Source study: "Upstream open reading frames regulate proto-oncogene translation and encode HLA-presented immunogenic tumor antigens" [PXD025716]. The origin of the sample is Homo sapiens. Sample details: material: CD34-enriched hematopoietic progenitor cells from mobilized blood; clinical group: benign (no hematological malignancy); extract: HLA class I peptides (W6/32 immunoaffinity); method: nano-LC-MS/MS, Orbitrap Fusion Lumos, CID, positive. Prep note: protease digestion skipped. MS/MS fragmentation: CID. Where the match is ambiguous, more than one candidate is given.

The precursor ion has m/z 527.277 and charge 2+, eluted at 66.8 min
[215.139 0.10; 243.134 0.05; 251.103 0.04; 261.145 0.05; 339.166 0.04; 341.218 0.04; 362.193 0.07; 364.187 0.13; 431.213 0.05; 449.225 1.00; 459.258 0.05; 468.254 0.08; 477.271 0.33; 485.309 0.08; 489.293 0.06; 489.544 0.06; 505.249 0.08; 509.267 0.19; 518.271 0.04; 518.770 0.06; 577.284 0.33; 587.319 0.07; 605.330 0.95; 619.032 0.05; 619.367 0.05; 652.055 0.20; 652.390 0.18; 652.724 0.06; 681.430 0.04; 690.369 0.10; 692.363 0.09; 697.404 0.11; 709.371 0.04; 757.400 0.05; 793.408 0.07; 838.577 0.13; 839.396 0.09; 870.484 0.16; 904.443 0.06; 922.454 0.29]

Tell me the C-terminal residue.
That is leucine or isoleucine (L/I).

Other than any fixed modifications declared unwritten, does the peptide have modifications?
No modification to report.

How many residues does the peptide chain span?
9 residues in total.

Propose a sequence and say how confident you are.
SYLLQSTEL (confidence 99%)

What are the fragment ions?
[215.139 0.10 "n/a"; 243.134 0.05 "y(2)-H2O"; 251.103 0.04 "b(2)"; 261.145 0.05 "y(2)"; 339.166 0.04 "n/a"; 341.218 0.04 "n/a"; 362.193 0.07 "y(3)"; 364.187 0.13 "b(3)"; 431.213 0.05 "y(4)-H2O"; 449.225 1.00 "y(4)"; 459.258 0.05 "b(4)-H2O"; 468.254 0.08 "n/a"; 477.271 0.33 "b(4)"; 485.309 0.08 "n/a"; 489.293 0.06 "n/a"; 489.544 0.06 "n/a"; 505.249 0.08 "n/a"; 509.267 0.19 "n/a"; 518.271 0.04 "parent-H2O^2"; 518.770 0.06 "n/a"; 577.284 0.33 "y(5)"; 587.319 0.07 "b(5)-H2O"; 605.330 0.95 "b(5)"; 619.032 0.05 "n/a"; 619.367 0.05 "n/a"; 652.055 0.20 "n/a"; 652.390 0.18 "n/a"; 652.724 0.06 "n/a"; 681.430 0.04 "n/a"; 690.369 0.10 "y(6)"; 692.363 0.09 "b(6)"; 697.404 0.11 "n/a"; 709.371 0.04 "n/a"; 757.400 0.05 "n/a"; 793.408 0.07 "b(7)"; 838.577 0.13 "n/a"; 839.396 0.09 "n/a"; 870.484 0.16 "n/a"; 904.443 0.06 "b(8)-H2O"; 922.454 0.29 "b(8)"]

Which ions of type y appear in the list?
y2, y3, y4, y5 and y6.

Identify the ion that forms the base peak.
The ion observed at m/z 449.225 is y(4). It represents the last 4 residues (STEL), charge 1+.